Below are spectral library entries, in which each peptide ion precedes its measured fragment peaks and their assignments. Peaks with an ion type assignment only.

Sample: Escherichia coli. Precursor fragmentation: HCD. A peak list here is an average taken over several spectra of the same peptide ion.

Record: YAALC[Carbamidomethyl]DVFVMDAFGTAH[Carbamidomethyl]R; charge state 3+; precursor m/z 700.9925
155.081 12 internal TA-18
157.133 31 internal AL-28
173.092 19 internal TA
175.119 26 y1
185.128 24 internal AL
187.071 6 internal DA
187.108 9 internal DV-28
207.113 85 a2
215.103 8 internal DV
235.107 100 b2
247.074 6 internal MD
256.165 8 internal AAL
274.122 8 internal LC[Carbamidomethyl]
276.065 40 internal C[Carbamidomethyl]D
306.145 47 b3
362.171 11 internal DVF
369.202 9 y2
375.132 39 internal C[Carbamidomethyl]DV
389.148 17 internal LC[Carbamidomethyl]D
440.236 11 y3
541.282 9 y4
598.305 44 y5
745.372 36 y6
816.411 51 y7
931.436 45 y8
1062.477 76 y9
1161.546 41 y10
1308.615 44 y11
Conf.: 0.99